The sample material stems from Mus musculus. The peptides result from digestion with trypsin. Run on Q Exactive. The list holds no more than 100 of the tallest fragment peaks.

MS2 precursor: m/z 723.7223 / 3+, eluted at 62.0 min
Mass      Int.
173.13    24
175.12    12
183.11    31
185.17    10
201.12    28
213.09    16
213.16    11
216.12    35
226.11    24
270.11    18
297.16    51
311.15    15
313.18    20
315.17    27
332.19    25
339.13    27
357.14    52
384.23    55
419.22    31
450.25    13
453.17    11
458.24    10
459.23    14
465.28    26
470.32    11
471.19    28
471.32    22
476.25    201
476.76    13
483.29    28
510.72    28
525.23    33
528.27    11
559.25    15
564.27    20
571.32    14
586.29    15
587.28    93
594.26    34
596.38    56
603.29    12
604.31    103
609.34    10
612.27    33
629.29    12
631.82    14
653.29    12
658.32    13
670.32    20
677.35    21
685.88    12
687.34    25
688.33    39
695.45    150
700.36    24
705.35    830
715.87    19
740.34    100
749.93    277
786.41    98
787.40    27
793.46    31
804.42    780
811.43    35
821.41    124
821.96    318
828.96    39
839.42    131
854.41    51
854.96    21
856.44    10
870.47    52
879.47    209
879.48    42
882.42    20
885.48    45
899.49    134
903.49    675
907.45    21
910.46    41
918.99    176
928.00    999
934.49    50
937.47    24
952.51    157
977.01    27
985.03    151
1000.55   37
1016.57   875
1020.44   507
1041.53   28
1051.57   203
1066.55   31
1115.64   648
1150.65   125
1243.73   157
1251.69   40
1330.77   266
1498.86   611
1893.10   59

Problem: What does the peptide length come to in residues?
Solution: It has 22 residues.

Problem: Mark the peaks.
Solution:
173.13: a2
183.11: b2-H2O
185.17: int. VL-CO
201.12: b2
213.09: int. PD
213.16: int. VL
270.11: int. PDG
297.16: b3-H2O
315.17: b3
332.19: y3
357.14: int. PDGS
384.23: int. PASK
419.22: y4
458.24: y5-H2O
476.25: y5
483.29: int. PASKV
525.23: int. PDGSPA
586.29: y6-H2O
587.28: y6-NH3
596.38: int. PASKVL
604.31: y6
653.29: b7-H2O
687.34: y7-H2O
688.33: y7-NH3
705.35: y7
749.93: y15++
786.41: y8-H2O
787.40: y8-NH3
804.42: y8
821.96: y17++
870.47: y18-H2O++
879.47: y18++
885.48: y9-H2O
903.49: y9
918.99: y19-H2O++
928.00: y19++
985.03: y20++
1016.57: y10
1115.64: y11
1243.73: y12
1330.77: y13
1498.86: y15

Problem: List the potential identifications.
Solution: VTNPDGSPASKVLVVTQGSNAK
Probability correct: 0.99
Close rivals: n/a